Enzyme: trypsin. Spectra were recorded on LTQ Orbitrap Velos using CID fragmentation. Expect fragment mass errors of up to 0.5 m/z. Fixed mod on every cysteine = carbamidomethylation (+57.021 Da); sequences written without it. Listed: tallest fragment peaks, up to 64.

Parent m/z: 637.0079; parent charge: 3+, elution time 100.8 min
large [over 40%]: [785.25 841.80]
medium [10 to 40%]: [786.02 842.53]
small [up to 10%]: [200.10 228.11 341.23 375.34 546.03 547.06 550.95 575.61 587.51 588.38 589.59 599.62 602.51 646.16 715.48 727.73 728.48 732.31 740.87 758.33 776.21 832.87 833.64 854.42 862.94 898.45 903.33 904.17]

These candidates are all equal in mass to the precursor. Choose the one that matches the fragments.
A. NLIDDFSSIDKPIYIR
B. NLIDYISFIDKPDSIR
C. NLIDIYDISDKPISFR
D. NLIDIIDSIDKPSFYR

Chosen: B (NLIDYISFIDKPDSIR).

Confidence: 99%
Identified fragments: 841.80 = y14²⁺ | 785.25 = y13²⁺ | 727.73 = y12²⁺ | 589.59 = y10²⁺ | 341.23 = b3 | 200.10 = a2 | 587.51 = y5 | 546.03 = y9²⁺ | 228.11 = b2 | 588.38 = y5+i